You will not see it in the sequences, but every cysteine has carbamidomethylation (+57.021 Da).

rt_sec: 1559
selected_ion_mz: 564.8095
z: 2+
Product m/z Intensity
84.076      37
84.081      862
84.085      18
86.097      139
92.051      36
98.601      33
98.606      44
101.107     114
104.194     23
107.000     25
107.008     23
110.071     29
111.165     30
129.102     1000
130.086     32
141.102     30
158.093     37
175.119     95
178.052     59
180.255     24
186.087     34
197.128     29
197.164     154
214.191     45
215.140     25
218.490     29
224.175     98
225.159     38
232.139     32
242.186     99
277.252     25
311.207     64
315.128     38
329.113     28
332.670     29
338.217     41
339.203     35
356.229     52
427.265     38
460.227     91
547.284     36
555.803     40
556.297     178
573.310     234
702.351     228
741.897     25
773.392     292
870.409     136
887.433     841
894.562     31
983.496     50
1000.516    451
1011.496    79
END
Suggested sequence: KLNAEINNGR (confidence 99%)
Precursor error: -0.2 ppm; Backbone bonds with an ion: 8 of 9; Measured neutral mass: 1127.604 Da
Annotated peaks: imm. K-NH3 84.081, imm. L/I 86.097, a1+ 101.107, y1-NH3+ 158.093, y1+ 175.119, int(NA) 186.087, a2+ 214.191, b2-H2O+ 224.175, b2-NH3+ 225.159, y2+ 232.139, b2+ 242.186, int(NAE) 315.128, b3-H2O+ 338.217, b3-NH3+ 339.203, b3+ 356.229, b4+ 427.265, y4+ 460.227, prec-H2O++ 555.803, prec-NH3++ 556.297, y5+ 573.310, y6+ 702.351, y7+ 773.392, y8-NH3+ 870.409, y8+ 887.433, y9-NH3+ 983.496, y9+ 1000.516

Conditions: Recorded for this sample: organism: bacterioplankton community (unclassified bacteria); material: seawater, 0.2-3 µm filter fraction (free-living bacteria); setting: coastal North Sea, 1 m depth, spring phytoplankton bloom; time: sampling day 7; time of day: 9 pm (late); fraction: gel slice 19. Enzyme used for proteolysis: trypsin. Setup: Q Exactive, HCD.